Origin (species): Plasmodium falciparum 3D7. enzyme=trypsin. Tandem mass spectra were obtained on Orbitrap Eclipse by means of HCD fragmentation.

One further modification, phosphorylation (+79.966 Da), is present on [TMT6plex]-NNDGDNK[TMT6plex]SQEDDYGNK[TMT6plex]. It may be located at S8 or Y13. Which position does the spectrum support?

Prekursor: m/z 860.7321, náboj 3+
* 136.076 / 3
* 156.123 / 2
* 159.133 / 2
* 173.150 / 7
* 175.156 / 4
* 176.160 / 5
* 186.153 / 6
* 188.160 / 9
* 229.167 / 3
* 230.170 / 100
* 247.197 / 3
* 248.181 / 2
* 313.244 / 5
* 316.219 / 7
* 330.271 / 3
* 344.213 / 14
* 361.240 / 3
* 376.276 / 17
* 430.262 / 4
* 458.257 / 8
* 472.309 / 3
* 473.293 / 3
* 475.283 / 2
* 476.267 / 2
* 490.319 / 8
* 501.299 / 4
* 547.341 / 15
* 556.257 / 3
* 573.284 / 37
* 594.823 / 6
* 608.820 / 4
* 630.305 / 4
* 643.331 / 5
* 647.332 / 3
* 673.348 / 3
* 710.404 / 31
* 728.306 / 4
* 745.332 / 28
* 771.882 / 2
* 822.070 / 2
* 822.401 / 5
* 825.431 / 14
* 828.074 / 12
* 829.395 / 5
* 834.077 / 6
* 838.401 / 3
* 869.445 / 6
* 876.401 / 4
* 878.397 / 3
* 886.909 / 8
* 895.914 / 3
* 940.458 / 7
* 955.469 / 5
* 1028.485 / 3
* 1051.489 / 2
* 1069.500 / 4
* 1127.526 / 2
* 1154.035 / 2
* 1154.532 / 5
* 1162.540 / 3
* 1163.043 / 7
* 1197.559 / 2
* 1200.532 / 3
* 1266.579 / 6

The assignment to S8 agrees with y4 at 710.404, y5 at 825.431 and y6 at 940.458, while the assignment to Y13 does not. S8 is the modified position, so the peptide reads [TMT6plex]-NNDGDNK[TMT6plex]S[Phospho]QEDDYGNK[TMT6plex].

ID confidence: near certain, 99%
Fragment matches: 230.170 [whole tag], 573.284 [b3], 710.404 [y4], 745.332 [b5], 376.276 [y1], 547.341 [y3], 344.213 [b1], 825.431 [y5], 828.074 [prec-H3PO4(3+)], 886.909 [b12-H3PO4(2+)], 490.319 [y2], 458.257 [b2], 940.458 [y6], 316.219 [a1], 1266.579 [y9-H3PO4], 869.445 [y11-H3PO4(2+)], 829.395 [b11-H3PO4(2+)], 643.331 [b8-H3PO4(2+)], 955.469 [y13-H3PO4(2+)], 430.262 [a2], 1069.500 [y7], 728.306 [b5-NH3], 608.820 [b7(2+)], 630.305 [b4], 472.309 [y2-H2O], 473.293 [y2-NH3], 136.076 [immonium Y], 556.257 [b3-NH3], 771.882 [b10-H3PO4(2+)], 1051.489 [y7-H2O], 1197.559 [y8]